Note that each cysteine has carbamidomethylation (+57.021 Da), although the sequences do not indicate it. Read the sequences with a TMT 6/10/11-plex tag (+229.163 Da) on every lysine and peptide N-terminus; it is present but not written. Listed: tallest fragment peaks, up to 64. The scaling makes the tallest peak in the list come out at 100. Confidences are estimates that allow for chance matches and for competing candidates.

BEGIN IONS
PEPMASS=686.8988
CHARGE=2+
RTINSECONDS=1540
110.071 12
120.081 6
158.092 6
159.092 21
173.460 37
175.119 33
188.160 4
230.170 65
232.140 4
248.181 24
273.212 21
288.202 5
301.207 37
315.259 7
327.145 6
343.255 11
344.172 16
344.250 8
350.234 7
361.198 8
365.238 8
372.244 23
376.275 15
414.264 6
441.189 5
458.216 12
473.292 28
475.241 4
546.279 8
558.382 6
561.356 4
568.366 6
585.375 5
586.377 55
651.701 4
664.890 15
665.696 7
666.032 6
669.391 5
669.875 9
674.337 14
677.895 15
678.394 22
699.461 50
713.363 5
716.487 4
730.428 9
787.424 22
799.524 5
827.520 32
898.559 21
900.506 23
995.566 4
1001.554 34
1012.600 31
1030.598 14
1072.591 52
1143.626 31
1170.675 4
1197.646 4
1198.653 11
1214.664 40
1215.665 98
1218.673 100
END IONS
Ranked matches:
  AATLIQANWR - high, 99%
PTMs: only the fixed ones
Chemical formula: C59[13C]4H102N17[15N]O16
Calculated mass: 1371.7826 Da
Mass error: +0.3 ppm
Intensity explained: 56%
Bonds covered: 9 of 9
Protein match: IQ domain-containing protein N (IQCN, Q9H0B3)
Protein's organism: Homo sapiens
Residues whose order the peaks leave open: none
Peak annotations: 158.092 -> y1-NH3, 159.092 -> imm(W), 175.119 -> y1, 230.170 -> intact tag, 273.212 -> a1, 301.207 -> b1, 344.172 -> y2-NH3, 344.250 -> a2, 361.198 -> y2, 372.244 -> b2, 458.216 -> y3-NH3, 473.292 -> b3, 475.241 -> y3, 546.279 -> y4, 558.382 -> a4, 568.366 -> b4-H2O, 586.377 -> b4, 674.337 -> y5, 677.895 -> parent-H2O^2, 678.394 -> parent-H2O^2 13C, 699.461 -> b5, 787.424 -> y6, 799.524 -> a6, 827.520 -> b6, 898.559 -> b7, 900.506 -> y7, 995.566 -> b8-NH3, 1001.554 -> y8, 1012.600 -> b8, 1072.591 -> y9

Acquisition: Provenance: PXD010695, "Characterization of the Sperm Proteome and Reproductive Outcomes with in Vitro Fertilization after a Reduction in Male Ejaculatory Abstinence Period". Sampled organism(s): Homo sapiens. Experimental condition: material: sperm from semen; clinical group: normal. The digesting enzyme was trypsin. MS/MS on Orbitrap Fusion, fragmentation by HCD.